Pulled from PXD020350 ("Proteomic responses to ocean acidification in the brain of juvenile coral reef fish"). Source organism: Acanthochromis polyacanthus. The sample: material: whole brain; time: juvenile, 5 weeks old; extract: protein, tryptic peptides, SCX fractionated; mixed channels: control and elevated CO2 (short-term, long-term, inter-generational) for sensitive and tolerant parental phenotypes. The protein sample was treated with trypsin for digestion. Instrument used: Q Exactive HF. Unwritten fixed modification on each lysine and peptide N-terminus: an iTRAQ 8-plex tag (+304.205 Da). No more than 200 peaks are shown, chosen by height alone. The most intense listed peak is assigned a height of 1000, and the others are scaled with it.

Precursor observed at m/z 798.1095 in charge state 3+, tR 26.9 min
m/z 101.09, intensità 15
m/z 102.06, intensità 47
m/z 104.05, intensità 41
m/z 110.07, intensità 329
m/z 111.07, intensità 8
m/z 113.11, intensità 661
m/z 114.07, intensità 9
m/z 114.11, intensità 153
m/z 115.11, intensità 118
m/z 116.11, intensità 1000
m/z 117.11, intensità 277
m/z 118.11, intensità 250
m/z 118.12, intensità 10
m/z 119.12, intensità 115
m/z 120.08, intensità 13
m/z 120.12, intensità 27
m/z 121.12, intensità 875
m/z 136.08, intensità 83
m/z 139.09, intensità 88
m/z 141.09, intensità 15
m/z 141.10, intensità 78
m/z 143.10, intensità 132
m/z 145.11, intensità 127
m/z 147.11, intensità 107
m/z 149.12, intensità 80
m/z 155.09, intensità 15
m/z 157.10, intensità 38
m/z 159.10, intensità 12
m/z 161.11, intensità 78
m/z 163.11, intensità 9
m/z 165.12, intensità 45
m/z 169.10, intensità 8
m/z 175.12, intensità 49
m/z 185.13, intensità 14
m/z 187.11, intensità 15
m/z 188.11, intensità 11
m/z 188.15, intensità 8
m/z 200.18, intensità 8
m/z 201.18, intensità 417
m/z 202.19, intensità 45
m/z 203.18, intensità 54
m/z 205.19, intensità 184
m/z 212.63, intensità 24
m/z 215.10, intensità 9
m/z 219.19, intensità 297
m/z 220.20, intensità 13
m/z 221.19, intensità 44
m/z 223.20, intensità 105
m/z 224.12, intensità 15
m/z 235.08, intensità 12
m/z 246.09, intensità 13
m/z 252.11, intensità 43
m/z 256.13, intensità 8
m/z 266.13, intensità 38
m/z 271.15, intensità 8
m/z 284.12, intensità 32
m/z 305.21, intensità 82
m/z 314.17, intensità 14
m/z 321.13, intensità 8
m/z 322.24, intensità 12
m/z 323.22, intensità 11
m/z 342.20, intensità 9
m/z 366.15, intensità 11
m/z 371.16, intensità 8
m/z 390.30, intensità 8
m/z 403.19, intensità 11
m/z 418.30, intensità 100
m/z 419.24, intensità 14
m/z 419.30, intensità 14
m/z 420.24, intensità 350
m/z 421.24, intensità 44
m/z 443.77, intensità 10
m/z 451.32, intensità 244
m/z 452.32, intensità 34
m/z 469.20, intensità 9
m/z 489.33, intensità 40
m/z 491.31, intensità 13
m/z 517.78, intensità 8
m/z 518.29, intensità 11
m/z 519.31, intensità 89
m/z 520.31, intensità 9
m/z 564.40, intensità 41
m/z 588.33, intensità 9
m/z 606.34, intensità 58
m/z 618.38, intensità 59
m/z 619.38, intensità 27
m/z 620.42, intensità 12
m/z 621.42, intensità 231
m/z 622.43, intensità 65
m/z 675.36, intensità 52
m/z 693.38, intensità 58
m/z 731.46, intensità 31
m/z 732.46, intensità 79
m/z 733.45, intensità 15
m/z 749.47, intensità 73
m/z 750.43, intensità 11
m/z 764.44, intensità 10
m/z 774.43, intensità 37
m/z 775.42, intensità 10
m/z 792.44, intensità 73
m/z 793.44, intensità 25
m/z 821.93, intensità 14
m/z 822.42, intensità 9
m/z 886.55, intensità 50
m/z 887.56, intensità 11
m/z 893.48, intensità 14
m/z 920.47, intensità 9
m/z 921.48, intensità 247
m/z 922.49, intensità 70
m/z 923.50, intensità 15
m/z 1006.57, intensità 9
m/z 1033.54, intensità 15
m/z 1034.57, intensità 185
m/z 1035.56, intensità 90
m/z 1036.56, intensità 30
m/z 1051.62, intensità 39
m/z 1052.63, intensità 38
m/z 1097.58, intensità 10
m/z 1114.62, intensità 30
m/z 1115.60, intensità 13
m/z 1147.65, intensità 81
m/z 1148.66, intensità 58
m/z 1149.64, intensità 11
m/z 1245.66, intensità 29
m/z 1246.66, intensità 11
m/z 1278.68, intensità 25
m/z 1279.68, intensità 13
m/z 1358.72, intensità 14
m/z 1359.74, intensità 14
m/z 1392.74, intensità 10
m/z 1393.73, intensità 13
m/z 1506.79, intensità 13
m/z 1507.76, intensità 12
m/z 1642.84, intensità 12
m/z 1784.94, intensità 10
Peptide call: DVSSVELLMNNHQGIK
Confidence: 0.99
Theoretical neutral mass: 2391.3042 Da
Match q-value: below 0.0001
Order taken from the database: none
Matched peaks:
m/z 102.06: E immonium
m/z 104.05: M immonium
m/z 110.07: H immonium
m/z 111.07: H immonium isotope
m/z 113.11: reporter ion
m/z 114.11: reporter ion
m/z 115.11: reporter ion
m/z 116.11: reporter ion
m/z 117.11: reporter ion
m/z 118.11: reporter ion
m/z 118.12: reporter ion
m/z 119.12: reporter ion
m/z 120.12: reporter ion
m/z 121.12: reporter ion
m/z 169.10: int VS-H2O
m/z 187.11: int VS
m/z 224.12: int NH-CO
m/z 246.09: int MN
m/z 252.11: int NH
m/z 266.13: int HQ
m/z 305.21: tag ion
m/z 342.20: int VEL
m/z 366.15: int NNH
m/z 420.24: b1
m/z 421.24: b1 isotope
m/z 443.77: y5 2+
m/z 451.32: y1
m/z 452.32: y1 isotope
m/z 491.31: a2
m/z 519.31: b2
m/z 520.31: b2 isotope
m/z 564.40: y2
m/z 588.33: b3-H2O
m/z 606.34: b3
m/z 621.42: y3
m/z 622.43: y3 isotope
m/z 675.36: b4-H2O
m/z 693.38: b4
m/z 732.46: y4-NH3
m/z 749.47: y4
m/z 774.43: b5-H2O
m/z 792.44: b5
m/z 793.44: b5 isotope
m/z 822.42: b12 2+
m/z 886.55: y5
m/z 887.56: y5 isotope
m/z 893.48: a6
m/z 921.48: b6
m/z 922.49: b6 isotope
m/z 923.50: b6 2nd isotope
m/z 1006.57: a7
m/z 1034.57: b7
m/z 1035.56: b7 isotope
m/z 1036.56: b7 2nd isotope
m/z 1097.58: y7-NH3
m/z 1114.62: y7
m/z 1147.65: b8
m/z 1245.66: y8
m/z 1246.66: y8 isotope
m/z 1278.68: b9
m/z 1279.68: b9 isotope
m/z 1392.74: b10
m/z 1393.73: b10 isotope
m/z 1506.79: b11